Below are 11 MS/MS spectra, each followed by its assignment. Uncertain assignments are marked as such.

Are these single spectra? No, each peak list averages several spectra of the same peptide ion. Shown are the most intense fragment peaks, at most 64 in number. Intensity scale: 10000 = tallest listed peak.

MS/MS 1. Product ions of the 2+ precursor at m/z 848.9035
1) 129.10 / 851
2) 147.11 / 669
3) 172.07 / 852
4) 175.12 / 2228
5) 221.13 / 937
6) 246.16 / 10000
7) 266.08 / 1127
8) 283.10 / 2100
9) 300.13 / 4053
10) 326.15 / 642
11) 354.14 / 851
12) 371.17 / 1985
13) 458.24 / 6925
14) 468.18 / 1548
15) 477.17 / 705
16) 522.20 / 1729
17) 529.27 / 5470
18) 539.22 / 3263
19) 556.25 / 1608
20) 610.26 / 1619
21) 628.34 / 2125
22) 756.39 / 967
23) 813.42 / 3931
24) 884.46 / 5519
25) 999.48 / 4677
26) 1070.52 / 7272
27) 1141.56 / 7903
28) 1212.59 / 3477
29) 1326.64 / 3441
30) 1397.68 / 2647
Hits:
* NGQANAAADAGQVAPDAR - very strong, 99%
Backbone bonds with an ion: 15 of 17 | Organism: Escherichia coli
Marked peaks: 175.12 -> y1, 246.16 -> y2, 458.24 -> y4, 529.27 -> y5, 628.34 -> y6, 756.39 -> y7, 813.42 -> y8, 884.46 -> y9, 999.48 -> y10, 1070.52 -> y11, 1141.56 -> y12, 1212.59 -> y13, 1326.64 -> y14, 1397.68 -> y15, 172.07 -> b2, 300.13 -> b3, 371.17 -> b4, 556.25 -> b6, 283.10 -> b3-NH3, 354.14 -> b4-NH3, 468.18 -> b5-NH3, 539.22 -> b6-NH3, 610.26 -> b7-NH3

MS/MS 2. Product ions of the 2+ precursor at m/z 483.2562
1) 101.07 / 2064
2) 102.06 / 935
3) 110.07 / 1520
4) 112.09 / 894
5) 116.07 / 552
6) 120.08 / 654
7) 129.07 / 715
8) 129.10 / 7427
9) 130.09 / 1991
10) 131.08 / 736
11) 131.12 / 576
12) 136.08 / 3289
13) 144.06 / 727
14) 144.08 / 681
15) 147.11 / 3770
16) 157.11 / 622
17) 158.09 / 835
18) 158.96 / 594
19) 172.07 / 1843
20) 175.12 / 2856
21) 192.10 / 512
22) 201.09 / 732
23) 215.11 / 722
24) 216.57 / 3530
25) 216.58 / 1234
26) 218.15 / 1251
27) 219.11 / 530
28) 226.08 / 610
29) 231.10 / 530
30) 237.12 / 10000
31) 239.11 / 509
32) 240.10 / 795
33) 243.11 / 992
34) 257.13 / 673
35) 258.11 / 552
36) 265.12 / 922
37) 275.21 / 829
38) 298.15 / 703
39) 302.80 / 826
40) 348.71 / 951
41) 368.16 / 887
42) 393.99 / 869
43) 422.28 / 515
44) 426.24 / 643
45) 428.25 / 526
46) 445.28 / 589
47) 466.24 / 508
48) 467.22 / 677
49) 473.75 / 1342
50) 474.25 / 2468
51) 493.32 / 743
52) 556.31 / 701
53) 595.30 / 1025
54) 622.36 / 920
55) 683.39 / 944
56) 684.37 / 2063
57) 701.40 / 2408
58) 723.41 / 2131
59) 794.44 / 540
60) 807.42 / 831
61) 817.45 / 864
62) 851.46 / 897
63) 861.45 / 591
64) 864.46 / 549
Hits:
* NGATEAFKK - very strong, 99%
Backbone bonds with an ion: 8 of 8 | Organism: Escherichia coli
Marked peaks: 147.11 -> y1, 275.21 -> y2, 422.28 -> y3, 493.32 -> y4, 622.36 -> y5, 723.41 -> y6, 794.44 -> y7, 851.46 -> y8, 426.24 -> y8(2+), 172.07 -> b2, 243.11 -> b3, 129.10 -> y1-H2O, 130.09 -> y1-NH3, 226.08 -> b3-NH3, 144.08 -> a2, 215.11 -> a3, 474.25 -> prec-H2O(2+), 102.06 -> immonium E, 120.08 -> immonium F

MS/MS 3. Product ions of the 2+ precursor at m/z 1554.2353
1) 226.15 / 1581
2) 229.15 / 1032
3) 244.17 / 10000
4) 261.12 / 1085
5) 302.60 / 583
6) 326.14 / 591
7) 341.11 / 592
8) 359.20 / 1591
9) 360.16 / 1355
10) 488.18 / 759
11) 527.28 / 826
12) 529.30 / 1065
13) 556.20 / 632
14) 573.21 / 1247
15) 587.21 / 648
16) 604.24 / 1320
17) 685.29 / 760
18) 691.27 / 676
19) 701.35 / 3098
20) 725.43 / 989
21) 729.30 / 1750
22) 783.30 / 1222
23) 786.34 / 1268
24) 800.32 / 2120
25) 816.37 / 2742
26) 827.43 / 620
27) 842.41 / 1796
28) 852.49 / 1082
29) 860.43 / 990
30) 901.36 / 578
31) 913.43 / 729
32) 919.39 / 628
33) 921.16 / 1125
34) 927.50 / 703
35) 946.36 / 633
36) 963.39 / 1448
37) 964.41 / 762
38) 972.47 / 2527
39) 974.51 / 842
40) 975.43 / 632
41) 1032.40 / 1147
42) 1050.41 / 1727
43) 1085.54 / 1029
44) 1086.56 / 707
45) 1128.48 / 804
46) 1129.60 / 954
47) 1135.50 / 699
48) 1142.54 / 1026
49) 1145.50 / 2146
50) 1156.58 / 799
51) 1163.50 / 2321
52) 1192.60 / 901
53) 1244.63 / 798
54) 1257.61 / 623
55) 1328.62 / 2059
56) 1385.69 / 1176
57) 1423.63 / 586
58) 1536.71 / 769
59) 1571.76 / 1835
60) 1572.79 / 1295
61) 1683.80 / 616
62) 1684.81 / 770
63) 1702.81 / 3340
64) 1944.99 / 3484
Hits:
* PFDPNNDYSIPYIWGATAIGVN[Deamidated]GDAVDPK - very strong, 99%
Backbone bonds with an ion: 18 of 28 | Organism: Escherichia coli
Marked peaks: 244.17 -> y2, 359.20 -> y3, 529.30 -> y5, 701.35 -> y7, 816.37 -> y8, 972.47 -> y10, 1085.54 -> y11, 1156.58 -> y12, 1257.61 -> y13, 1385.69 -> y15, 1571.76 -> y16, 1944.99 -> y19, 360.16 -> b3, 685.29 -> b6, 800.32 -> b7, 963.39 -> b8, 1050.41 -> b9, 1163.50 -> b10, 1423.63 -> b12, 1536.71 -> b13, 226.15 -> y2-H2O, 783.30 -> b7-NH3, 946.36 -> b8-NH3, 1032.40 -> b9-H2O, 1145.50 -> b10-H2O, 1135.50 -> a10, 261.12 -> internal PY, 326.14 -> internal PNN, 604.24 -> internal PNNDY, 691.27 -> internal PNNDYS, 1086.56 -> y11 13C, 1572.79 -> y16 13C

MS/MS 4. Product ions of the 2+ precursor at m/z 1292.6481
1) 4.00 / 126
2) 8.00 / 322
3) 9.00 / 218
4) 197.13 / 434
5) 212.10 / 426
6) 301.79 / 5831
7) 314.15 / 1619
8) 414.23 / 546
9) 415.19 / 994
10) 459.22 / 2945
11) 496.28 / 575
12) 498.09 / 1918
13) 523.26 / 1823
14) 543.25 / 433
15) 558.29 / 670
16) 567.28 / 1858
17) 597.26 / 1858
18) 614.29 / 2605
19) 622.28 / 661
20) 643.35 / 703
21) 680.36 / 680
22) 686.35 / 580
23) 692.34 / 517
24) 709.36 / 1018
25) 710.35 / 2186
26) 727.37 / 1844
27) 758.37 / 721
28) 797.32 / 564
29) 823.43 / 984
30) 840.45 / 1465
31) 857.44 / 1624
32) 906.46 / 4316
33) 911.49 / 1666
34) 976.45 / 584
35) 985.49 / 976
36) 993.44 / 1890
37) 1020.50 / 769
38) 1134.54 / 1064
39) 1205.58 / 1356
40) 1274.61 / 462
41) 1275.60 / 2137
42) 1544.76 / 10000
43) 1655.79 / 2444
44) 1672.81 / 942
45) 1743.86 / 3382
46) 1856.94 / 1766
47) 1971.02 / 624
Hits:
* NAQTQALLAQ[Deamidated]PEIANNPELYQEK - very strong, 98%
Backbone bonds with an ion: 14 of 22 | Organism: Escherichia coli
Marked peaks: 567.28 -> y4, 680.36 -> y5, 906.46 -> y7, 1020.50 -> y8, 1134.54 -> y9, 1205.58 -> y10, 1544.76 -> y13, 1971.02 -> y17, 314.15 -> b3, 415.19 -> b4, 543.25 -> b5, 614.29 -> b6, 727.37 -> b7, 840.45 -> b8, 911.49 -> b9, 1655.79 -> y14-H2O, 597.26 -> b6-NH3, 709.36 -> b7-H2O, 710.35 -> b7-NH3, 823.43 -> b8-NH3, 212.10 -> internal NP, 414.23 -> internal TQAL

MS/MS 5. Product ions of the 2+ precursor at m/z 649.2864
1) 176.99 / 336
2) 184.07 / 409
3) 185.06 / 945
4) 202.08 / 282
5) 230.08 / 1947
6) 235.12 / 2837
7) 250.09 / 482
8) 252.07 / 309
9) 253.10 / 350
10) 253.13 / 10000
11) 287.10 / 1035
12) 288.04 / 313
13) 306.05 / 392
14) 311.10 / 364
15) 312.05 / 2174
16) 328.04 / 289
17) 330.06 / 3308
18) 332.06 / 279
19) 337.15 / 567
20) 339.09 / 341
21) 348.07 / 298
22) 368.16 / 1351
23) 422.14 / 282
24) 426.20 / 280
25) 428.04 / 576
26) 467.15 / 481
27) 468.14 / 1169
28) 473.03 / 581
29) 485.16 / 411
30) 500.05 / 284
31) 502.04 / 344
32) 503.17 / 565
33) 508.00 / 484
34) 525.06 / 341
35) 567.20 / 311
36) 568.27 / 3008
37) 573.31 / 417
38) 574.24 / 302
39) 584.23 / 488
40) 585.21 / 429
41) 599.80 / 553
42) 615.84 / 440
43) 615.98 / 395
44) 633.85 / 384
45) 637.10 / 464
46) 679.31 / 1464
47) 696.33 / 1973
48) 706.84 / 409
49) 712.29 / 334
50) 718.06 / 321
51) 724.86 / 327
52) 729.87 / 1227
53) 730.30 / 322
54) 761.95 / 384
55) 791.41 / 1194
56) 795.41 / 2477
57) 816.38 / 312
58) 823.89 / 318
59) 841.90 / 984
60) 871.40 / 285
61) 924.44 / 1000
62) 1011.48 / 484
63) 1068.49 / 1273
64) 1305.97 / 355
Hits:
* NN[Deamidated]GSEVQSLDPH - moderate, 75%
* N[Deamidated]NGSEVQSLDPH - very weak, 20%
The site of the modification is ambiguous.
Organism: Escherichia coli
Marked peaks under the best match: 253.13 -> y2, 368.16 -> y3, 568.27 -> y5, 696.33 -> y6, 795.41 -> y7, 924.44 -> y8, 1011.48 -> y9, 1068.49 -> y10, 230.08 -> b2, 287.10 -> b3, 503.17 -> b5, 730.30 -> b7, 235.12 -> y2-H2O, 679.31 -> y6-NH3, 485.16 -> b5-H2O, 584.23 -> b6-H2O, 585.21 -> b6-NH3, 712.29 -> b7-H2O, 202.08 -> a2

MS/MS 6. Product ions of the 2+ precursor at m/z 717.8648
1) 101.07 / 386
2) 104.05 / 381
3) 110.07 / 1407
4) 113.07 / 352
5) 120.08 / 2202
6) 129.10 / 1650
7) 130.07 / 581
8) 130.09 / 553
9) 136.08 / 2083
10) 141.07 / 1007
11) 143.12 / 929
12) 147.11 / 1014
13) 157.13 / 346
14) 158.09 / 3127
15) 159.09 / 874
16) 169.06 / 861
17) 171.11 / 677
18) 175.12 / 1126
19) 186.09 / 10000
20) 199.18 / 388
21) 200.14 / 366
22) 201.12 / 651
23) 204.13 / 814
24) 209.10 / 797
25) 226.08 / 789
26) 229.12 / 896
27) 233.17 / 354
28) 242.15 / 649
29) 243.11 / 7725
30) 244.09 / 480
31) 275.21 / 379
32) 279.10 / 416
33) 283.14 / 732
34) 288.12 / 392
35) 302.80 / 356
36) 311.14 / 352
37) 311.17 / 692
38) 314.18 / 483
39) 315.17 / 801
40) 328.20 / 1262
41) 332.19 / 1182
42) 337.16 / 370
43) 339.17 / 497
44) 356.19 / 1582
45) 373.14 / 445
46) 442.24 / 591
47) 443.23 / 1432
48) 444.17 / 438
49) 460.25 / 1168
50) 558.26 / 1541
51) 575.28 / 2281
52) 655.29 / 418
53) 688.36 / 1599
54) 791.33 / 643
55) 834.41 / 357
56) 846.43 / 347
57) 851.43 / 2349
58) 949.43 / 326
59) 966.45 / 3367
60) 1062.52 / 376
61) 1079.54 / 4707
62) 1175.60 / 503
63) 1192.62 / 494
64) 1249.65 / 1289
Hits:
* NAGILDYLDQQGK - very strong, 99%
Backbone bonds with an ion: 11 of 12
Marked peaks: 147.11 -> y1, 204.13 -> y2, 332.19 -> y3, 460.25 -> y4, 575.28 -> y5, 688.36 -> y6, 851.43 -> y7, 966.45 -> y8, 1079.54 -> y9, 1192.62 -> y10, 1249.65 -> y11, 186.09 -> b2, 243.11 -> b3, 356.19 -> b4, 129.10 -> y1-H2O, 130.09 -> y1-NH3, 314.18 -> y3-H2O, 315.17 -> y3-NH3, 442.24 -> y4-H2O, 443.23 -> y4-NH3, 834.41 -> y7-NH3, 949.43 -> y8-NH3, 1062.52 -> y9-NH3, 1175.60 -> y10-NH3, 169.06 -> b2-NH3, 226.08 -> b3-NH3, 339.17 -> b4-NH3, 158.09 -> a2, 328.20 -> a4, 143.12 -> internal GI-CO, 171.11 -> internal GI, 201.12 -> internal LD-CO, 229.12 -> internal LD, 242.15 -> internal AGI, 244.09 -> internal DQ, 279.10 -> internal DY, 101.07 -> immonium Q, 136.08 -> immonium Y

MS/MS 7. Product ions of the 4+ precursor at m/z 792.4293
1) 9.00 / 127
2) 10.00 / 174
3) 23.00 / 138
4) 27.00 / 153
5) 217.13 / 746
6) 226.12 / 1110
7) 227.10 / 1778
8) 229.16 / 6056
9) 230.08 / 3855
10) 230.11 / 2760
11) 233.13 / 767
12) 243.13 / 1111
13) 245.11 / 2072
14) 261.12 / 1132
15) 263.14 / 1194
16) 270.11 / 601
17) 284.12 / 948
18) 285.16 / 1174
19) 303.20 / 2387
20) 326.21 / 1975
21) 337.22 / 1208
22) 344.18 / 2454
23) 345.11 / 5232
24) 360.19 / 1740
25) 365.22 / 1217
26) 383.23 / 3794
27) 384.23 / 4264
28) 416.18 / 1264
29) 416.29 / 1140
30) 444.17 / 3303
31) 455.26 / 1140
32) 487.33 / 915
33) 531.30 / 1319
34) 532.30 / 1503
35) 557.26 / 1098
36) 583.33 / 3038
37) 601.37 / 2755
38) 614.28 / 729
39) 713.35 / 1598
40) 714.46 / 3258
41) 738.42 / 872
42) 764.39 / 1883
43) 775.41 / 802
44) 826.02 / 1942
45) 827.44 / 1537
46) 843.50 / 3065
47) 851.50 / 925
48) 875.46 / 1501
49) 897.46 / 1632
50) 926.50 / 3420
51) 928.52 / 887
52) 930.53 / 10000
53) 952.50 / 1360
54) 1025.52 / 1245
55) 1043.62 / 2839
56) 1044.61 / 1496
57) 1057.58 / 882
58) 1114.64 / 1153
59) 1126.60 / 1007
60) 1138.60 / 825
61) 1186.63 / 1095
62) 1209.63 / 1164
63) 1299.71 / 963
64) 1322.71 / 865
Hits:
* NDDVLGVIALQDTLRADAATAISELNALGVK - very strong, 99%
Backbone bonds with an ion: 15 of 30 | Organism: Escherichia coli
Marked peaks: 303.20 -> y3, 416.29 -> y4, 487.33 -> y5, 601.37 -> y6, 714.46 -> y7, 843.50 -> y8, 930.53 -> y9, 1043.62 -> y10, 230.08 -> b2, 345.11 -> b3, 444.17 -> b4, 557.26 -> b5, 614.28 -> b6, 713.35 -> b7, 897.46 -> b9, 229.16 -> y2-NH3, 416.18 -> a4, 243.13 -> internal EL, 1044.61 -> y10 13C

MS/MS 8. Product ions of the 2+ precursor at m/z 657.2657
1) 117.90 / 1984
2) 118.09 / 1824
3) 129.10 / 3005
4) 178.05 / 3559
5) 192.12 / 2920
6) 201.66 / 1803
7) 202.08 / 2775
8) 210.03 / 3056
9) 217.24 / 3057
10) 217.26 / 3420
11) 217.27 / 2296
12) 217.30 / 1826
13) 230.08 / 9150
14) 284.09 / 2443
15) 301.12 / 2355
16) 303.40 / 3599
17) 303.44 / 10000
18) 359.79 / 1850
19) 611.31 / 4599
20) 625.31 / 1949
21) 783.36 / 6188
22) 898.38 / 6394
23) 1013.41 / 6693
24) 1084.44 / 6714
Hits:
* NDADDGDTTYAR - strong, 90%
Backbone bonds with an ion: 5 of 11 | Organism: Escherichia coli
Marked peaks: 611.31 -> y5, 783.36 -> y7, 898.38 -> y8, 1013.41 -> y9, 1084.44 -> y10, 230.08 -> b2, 301.12 -> b3, 284.09 -> b3-NH3, 202.08 -> a2

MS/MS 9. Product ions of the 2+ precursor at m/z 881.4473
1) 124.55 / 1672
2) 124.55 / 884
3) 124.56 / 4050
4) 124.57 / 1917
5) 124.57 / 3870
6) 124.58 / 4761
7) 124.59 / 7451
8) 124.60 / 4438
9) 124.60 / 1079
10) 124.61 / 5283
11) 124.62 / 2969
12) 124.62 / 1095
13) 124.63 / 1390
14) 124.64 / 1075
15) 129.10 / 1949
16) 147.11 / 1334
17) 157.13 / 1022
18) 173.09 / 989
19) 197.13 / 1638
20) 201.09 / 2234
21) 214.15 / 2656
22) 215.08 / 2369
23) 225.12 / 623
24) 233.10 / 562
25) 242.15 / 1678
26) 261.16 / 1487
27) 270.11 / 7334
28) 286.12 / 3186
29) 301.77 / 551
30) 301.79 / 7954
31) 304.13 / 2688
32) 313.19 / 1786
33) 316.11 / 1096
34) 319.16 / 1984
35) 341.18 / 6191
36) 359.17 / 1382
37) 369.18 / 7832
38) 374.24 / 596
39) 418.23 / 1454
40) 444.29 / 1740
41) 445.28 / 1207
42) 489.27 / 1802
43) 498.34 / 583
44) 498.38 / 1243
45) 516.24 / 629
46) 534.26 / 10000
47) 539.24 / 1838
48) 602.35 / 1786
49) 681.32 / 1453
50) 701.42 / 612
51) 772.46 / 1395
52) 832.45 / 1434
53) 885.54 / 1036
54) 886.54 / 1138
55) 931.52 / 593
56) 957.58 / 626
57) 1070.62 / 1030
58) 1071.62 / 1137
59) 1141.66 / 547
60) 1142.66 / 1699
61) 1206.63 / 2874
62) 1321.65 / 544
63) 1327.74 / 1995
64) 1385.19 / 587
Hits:
* MTAMGQAN[Deamidated]ALAVLAVGDK - very strong, 99%
Backbone bonds with an ion: 11 of 17 | Organism: Escherichia coli
Marked peaks: 147.11 -> y1, 319.16 -> y3, 418.23 -> y4, 489.27 -> y5, 602.35 -> y6, 701.42 -> y7, 772.46 -> y8, 885.54 -> y9, 1142.66 -> y12, 233.10 -> b2, 304.13 -> b3, 129.10 -> y1-H2O, 215.08 -> b2-H2O, 286.12 -> b3-H2O, 886.54 -> y9 13C

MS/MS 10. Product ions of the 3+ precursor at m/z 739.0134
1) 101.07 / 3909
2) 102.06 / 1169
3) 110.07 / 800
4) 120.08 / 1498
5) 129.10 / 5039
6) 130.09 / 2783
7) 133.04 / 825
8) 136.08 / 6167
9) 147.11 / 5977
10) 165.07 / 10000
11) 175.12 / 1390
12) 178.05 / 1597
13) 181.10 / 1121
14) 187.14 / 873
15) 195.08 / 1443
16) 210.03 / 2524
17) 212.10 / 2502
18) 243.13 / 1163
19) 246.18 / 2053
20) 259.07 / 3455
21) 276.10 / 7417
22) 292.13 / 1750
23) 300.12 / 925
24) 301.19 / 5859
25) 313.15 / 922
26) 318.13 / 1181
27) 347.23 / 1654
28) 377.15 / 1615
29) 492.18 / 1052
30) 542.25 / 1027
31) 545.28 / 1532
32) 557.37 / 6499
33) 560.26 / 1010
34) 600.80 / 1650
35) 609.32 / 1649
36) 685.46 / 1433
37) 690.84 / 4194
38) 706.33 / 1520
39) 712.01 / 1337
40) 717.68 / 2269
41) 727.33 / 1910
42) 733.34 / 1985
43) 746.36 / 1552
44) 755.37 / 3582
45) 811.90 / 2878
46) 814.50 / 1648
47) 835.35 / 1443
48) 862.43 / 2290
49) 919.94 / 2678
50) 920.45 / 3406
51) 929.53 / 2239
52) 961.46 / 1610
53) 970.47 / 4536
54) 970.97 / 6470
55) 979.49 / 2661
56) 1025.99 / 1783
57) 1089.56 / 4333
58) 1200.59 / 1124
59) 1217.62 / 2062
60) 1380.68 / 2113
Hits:
* M[Oxidation]QTDTLEYQC[Carbamidomethyl]DEKPLTVK - very strong, 99%
Backbone bonds with an ion: 15 of 17 | Organism: Escherichia coli
Marked peaks: 147.11 -> y1, 246.18 -> y2, 347.23 -> y3, 557.37 -> y5, 685.46 -> y6, 814.50 -> y7, 929.53 -> y8, 1089.56 -> y9, 545.28 -> y9(2+), 1217.62 -> y10, 609.32 -> y10(2+), 1380.68 -> y11, 690.84 -> y11(2+), 755.37 -> y12(2+), 811.90 -> y13(2+), 862.43 -> y14(2+), 919.94 -> y15(2+), 970.47 -> y16(2+), 276.10 -> b2, 377.15 -> b3, 492.18 -> b4, 835.35 -> b7, 129.10 -> y1-H2O, 130.09 -> y1-NH3, 1200.59 -> y10-NH3, 600.80 -> y10-NH3(2+), 746.36 -> y12-H2O(2+), 961.46 -> y16-H2O(2+), 212.10 -> b2-CH4SO, 259.07 -> b2-NH3, 313.15 -> b3-CH4SO, 717.68 -> prec-CH4SO(3+), 733.34 -> prec-NH3(3+), 243.13 -> internal LE, 292.13 -> internal YQ, 300.12 -> internal TDT-H2O, 318.13 -> internal TDT, 101.07 -> immonium Q, 102.06 -> immonium E, 133.04 -> immonium C(cam), 136.08 -> immonium Y, 920.45 -> y15(2+) 13C, 970.97 -> y16(2+) 13C

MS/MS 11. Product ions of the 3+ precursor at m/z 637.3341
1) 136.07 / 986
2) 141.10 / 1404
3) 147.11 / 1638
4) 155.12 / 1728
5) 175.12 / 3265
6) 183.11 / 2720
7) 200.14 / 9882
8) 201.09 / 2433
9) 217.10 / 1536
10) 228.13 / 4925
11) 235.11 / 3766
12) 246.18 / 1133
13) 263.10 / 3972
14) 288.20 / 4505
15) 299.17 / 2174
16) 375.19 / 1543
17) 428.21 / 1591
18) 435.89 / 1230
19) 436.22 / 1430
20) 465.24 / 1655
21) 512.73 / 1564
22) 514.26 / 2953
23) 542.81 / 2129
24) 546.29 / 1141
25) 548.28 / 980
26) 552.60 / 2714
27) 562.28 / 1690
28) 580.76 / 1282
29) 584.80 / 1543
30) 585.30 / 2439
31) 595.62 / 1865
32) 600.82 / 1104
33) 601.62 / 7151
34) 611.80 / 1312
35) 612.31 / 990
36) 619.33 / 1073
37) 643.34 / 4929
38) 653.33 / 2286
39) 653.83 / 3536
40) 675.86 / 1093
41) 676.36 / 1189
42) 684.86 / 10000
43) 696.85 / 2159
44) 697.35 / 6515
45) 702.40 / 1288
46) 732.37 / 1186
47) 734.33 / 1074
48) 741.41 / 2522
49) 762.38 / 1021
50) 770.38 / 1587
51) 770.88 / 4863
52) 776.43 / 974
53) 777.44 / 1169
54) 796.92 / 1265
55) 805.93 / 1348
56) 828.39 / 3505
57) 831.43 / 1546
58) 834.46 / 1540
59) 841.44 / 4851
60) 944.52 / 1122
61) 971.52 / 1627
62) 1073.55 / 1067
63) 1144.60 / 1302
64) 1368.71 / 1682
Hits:
* N[Deamidated]LAELPASAAHSHQHVVK - very strong, 99%
Backbone bonds with an ion: 9 of 17 | Organism: Escherichia coli
Marked peaks: 147.11 -> y1, 246.18 -> y2, 834.46 -> y7, 971.52 -> y8, 600.82 -> y11(2+), 1368.71 -> y13, 684.86 -> y13(2+), 741.41 -> y14(2+), 805.93 -> y15(2+), 841.44 -> y16(2+), 675.86 -> y13-H2O(2+), 796.92 -> y15-H2O(2+), 676.36 -> y13-H2O(2+) 13C

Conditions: Sample source (organism): Escherichia coli. The technique used to fragment the peptides was HCD.